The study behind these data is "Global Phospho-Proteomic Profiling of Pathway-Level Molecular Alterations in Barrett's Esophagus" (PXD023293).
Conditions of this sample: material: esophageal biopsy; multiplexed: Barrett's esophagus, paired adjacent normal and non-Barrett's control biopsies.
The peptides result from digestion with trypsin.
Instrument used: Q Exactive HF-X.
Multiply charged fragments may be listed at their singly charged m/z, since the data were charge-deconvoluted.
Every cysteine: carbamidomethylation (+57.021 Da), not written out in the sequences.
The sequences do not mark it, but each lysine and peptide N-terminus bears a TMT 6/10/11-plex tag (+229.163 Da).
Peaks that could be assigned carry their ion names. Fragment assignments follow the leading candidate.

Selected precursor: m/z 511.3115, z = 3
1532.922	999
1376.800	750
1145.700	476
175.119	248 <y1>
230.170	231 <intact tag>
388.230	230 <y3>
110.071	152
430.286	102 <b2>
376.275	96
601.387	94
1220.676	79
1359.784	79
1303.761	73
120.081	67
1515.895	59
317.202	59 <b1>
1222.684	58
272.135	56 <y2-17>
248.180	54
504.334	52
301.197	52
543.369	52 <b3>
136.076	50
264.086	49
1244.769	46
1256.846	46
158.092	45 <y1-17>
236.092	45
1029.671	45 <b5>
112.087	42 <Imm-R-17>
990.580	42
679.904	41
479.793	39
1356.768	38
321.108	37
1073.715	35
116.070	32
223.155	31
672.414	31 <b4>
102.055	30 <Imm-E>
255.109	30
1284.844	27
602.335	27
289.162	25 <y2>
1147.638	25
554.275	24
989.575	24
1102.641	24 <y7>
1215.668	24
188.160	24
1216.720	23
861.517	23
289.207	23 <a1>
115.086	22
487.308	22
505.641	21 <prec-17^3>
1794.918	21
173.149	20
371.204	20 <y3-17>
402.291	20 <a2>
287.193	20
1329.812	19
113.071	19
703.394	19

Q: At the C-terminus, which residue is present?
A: It is arginine (R).

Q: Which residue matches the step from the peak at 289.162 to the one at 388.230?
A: Gap of 99.068 observed, consistent with residue mass 99.068 for valine (V).

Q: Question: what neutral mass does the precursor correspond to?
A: 1530.913 Da; that is (m/z − 1.00728) times 3.

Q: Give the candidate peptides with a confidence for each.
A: SLIEKDVNR - 0.99